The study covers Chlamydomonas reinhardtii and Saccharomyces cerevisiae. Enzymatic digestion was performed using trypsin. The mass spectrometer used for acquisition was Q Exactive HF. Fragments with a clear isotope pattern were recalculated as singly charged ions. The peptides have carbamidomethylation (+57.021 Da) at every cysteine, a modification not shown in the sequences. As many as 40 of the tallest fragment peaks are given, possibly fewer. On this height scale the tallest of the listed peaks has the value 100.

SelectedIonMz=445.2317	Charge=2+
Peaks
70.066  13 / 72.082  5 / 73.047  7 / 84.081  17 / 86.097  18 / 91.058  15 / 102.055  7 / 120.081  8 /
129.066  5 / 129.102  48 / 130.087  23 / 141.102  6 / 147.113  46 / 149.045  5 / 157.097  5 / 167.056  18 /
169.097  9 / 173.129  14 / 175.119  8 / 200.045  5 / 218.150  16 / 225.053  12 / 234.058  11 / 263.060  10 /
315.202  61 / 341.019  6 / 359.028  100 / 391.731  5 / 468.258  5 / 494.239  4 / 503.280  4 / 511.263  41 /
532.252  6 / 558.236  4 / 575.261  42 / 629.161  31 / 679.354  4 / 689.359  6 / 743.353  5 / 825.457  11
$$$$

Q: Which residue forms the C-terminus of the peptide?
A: It is lysine (K).

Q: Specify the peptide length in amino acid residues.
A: A total of 7 residues.

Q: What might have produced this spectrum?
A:
1. [Carbamyl]-IM[Oxidation]RDPAK (confidence 85%)

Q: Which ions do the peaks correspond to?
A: P immonium at 70.066 | K-NH3 immonium at 84.081 | L/I immonium at 86.097 | a1 at 129.102 | y1-NH3 at 130.087 | int PA-CO at 141.102 | y1 at 147.113 | b1 at 157.097 | int PA at 169.097 | y2 at 218.150 | y3 at 315.202 | b4-CH4SO at 511.263 | b4-NH3 at 558.236 | b4 at 575.261 | b6-CH4SO at 679.354 | b6 at 743.353

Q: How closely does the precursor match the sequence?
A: Since the calculated m/z is 445.2316, the error works out to +0.1 ppm.

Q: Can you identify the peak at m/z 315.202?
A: Ion y3 is the peak at m/z 315.202: the last 3 residues (PAK), charge 1+.

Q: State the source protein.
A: Small ribosomal subunit protein uS3 (RPS3, P05750, Saccharomyces cerevisiae), residues 188 to 194; it is shared, with other genes numbering 1.

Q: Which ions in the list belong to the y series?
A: y1, y2 and y3.